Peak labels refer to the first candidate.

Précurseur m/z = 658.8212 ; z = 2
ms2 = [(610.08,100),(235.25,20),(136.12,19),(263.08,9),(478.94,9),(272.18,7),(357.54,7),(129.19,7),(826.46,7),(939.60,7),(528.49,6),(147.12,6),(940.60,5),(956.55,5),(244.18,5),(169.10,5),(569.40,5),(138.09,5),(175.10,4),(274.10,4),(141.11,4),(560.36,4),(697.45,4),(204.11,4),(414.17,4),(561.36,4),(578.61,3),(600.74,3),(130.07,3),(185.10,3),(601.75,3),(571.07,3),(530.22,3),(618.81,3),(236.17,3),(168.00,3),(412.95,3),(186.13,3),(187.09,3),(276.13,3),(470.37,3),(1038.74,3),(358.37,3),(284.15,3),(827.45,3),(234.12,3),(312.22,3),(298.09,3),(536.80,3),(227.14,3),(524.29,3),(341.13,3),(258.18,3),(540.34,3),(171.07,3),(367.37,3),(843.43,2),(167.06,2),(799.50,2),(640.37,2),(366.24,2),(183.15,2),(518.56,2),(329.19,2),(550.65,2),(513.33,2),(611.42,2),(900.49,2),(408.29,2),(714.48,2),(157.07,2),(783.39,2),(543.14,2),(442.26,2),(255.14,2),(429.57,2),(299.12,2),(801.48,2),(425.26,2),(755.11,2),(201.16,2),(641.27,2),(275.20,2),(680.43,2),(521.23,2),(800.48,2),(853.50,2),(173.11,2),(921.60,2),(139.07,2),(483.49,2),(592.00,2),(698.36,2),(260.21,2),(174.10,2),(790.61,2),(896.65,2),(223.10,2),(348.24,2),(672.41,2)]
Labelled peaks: 175.10 -> y1 +R, 611.42 -> y4 +RIS(ph), 263.08 -> b2 +YV, 244.18 -> y2-H3PO4, 513.33 -> y4-H3PO4, 714.48 -> y6-H3PO4, 843.43 -> y7-H3PO4, 956.55 -> y8-H3PO4, 478.94 -> y8-H3PO4++, 235.25 -> a2, 348.24 -> a3, 610.08 -> p-H3PO4++
Best match: YVIESNRIS(ph)R, high, 95%
Modified residues: phosphorylation on S9 | Chemical formula: C53H90N17O20P | Error: -0.5 ppm | Bonds covered: 3 of 9 | Protein match: Unconventional myosin-IXa (Myo9a, Q8C170) | Precursor neutral mass: 1315.628 Da

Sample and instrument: The sample derives from Mus musculus. Measurements were performed with Orbitrap Fusion Lumos as the instrument. Fragment m/z values are accurate only to about 0.5.